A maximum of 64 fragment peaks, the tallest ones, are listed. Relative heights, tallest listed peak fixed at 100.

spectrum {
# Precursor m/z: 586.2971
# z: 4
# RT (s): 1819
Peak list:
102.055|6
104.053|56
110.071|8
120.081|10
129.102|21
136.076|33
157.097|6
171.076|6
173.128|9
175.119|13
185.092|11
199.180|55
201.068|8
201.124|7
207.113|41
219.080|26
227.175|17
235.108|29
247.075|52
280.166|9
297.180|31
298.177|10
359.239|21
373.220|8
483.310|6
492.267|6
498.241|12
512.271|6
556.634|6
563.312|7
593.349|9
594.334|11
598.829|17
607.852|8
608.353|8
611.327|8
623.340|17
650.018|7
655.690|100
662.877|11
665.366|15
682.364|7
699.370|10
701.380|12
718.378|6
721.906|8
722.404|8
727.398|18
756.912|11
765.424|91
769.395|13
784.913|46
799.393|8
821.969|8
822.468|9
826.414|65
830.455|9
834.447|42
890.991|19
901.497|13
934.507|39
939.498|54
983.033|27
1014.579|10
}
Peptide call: MDMPSLVDEKAAAFKDYRVR [near certain]
Modifications: none; Formula: C102H164N28O31S2; Calculated monoisotopic mass: 2341.1559 Da; Backbone bonds with an ion: 12 of 19; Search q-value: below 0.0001; Source protein: Thioredoxin domain-containing protein (Amuc_1635, B2UM11); Taxon: Akkermansia muciniphila; Measured neutral mass: 2341.159 Da
Fragment ions:
  175.119 y(1)
  593.349 y(4)
  297.180 y(4)^2+
  563.312 y(9)^2+
  598.829 y(10)^2+
  662.877 y(11)^2+
  727.398 y(12)^2+
  784.913 y(13)^2+
  834.447 y(14)^2+
  556.634 y(14)^3+
  890.991 y(15)^2+
  594.334 y(15)^3+
  934.507 y(16)^2+
  623.340 y(16)^3+
  983.033 y(17)^2+
  655.690 y(17)^3+
  699.370 y(18)^3+
  247.075 b(2)
  219.080 a(2)
  157.097 int. PS-CO
  173.128 int. SL-CO
  185.092 int. PS
  201.124 int. SL
  280.166 int. PSL-H2O
  298.177 int. PSL
  512.271 int. PSLVD
  102.055 immonium E
  104.053 immonium M
  120.081 immonium F
  136.076 immonium Y

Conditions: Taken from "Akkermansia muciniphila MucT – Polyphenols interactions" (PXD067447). The sample analysed here came from Akkermansia muciniphila ATCC BAA-835. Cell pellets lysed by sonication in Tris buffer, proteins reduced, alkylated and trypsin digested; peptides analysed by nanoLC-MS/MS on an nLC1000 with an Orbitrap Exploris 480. Conditions of this sample: strain: MucT (ATCC BAA-835); material: cells; medium: basal medium; treatment: vehicle control; time: 12 h. Digestion of the proteins employed trypsin. Spectra were acquired by HCD fragmentation; the instrument was Orbitrap Exploris 480.